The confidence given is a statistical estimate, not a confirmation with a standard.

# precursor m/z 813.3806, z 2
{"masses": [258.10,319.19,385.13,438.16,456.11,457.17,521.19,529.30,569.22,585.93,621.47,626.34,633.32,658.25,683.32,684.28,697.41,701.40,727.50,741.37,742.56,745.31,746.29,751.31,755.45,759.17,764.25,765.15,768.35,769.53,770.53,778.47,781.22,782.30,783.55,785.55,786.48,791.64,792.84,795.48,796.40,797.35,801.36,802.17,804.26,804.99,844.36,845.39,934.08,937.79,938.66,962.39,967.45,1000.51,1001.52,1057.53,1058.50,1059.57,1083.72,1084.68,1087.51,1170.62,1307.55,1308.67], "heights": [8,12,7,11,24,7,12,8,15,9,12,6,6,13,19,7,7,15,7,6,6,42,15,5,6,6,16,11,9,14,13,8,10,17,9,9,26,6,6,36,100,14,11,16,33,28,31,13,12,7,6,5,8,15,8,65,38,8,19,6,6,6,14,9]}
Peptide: [Gln->pyro-Glu]-QSGEAIGGVVSHSDGSR (very strong)
Mods: cyclisation to pyroglutamate on the N-terminus | Elemental formula: C65H104N22O27 | Calculated mass: 1624.7441 Da | Mass error: +1.5 ppm | Intensity explained: 52% | Cleavages seen: 10 of 16 | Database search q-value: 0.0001 | Protein: CREG-like beta-barrel domain-containing protein (CHLRE_10g440700v5, A0A2K3DAH2) | Organism: Chlamydomonas reinhardtii | Precursor neutral mass: 1624.747 Da
Marked peaks:
mz,ion
319.19,y3
521.19,y5
658.25,y6
745.31,y7
844.36,y8
1000.51,y10
1057.53,y11
529.30,y11(2+)
1170.62,y12
585.93,y12(2+)
621.47,y13(2+)
385.13,b4
456.11,b5
569.22,b6
626.34,b7
683.32,b8
782.30,b9
1307.55,b14
438.16,b5-18
764.25,b9-18
1087.51,b12-18
804.26,precursor-18(2+)
457.17,b5 13C
684.28,b8 13C
746.29,y7 13C
765.15,b9-18 13C
845.39,y8 13C
1001.52,y10 13C
1058.50,y11 13C
1308.67,b14 13C

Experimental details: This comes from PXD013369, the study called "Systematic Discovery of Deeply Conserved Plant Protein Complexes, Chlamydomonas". Species sampled: Chlamydomonas reinhardtii. Recorded for this sample: run type: fraction series; material: whole cells; fraction: 50. Digestion of the proteins employed trypsin. Acquired with CID fragmentation. Fragment m/z values are accurate only to about 0.5.